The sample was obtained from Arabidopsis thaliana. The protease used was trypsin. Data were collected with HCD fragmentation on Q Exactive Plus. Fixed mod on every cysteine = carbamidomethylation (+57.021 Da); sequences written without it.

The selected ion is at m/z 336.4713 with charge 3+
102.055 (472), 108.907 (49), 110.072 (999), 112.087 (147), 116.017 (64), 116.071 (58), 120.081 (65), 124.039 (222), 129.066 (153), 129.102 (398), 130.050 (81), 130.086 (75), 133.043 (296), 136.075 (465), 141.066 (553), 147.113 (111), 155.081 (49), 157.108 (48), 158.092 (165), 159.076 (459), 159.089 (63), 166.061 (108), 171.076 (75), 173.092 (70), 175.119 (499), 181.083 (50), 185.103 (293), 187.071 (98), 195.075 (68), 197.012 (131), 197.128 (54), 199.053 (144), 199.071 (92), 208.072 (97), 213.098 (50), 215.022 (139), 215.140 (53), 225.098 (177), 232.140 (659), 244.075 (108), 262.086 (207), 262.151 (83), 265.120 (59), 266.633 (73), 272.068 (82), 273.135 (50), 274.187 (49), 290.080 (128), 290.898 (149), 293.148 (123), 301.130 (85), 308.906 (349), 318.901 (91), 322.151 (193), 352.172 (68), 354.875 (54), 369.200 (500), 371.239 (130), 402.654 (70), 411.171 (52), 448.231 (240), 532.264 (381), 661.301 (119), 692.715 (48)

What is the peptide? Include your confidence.
GECEYHGR (very strong)

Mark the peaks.
175.12: y1 +R, 232.14: y2 +G, 369.20: y3 +H, 185.10: y3^2, 532.26: y4 +Y, 266.63: y4^2, 661.30: y5 +E, 411.17: y6^2 +C, 187.07: b2 +GE, 157.11: y1-H2O, 158.09: y1-NH3, 352.17: y3-NH3, 322.15: y5-H2O^2, 402.65: y6-NH3^2, 159.08: a2, 262.09: EC-CO internal, 272.07: EC-H2O internal, 273.14: YH-CO internal, 290.08: EC internal, 301.13: YH internal, 102.06: imm E, 110.07: imm H, 112.09: imm R-NH3, 133.04: imm C(cam), 136.08: imm Y

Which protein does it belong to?
Defensin-like protein 204 (At3g05727, Q56XB0), residues 62 to 69; the same sequence is also encoded elsewhere (other genes: 1).

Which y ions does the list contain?
y1, y2, y3, y4, y5 and y6.

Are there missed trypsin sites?
None present.

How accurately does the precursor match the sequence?
The theoretical m/z is 336.4715, which gives an error of -0.6 ppm.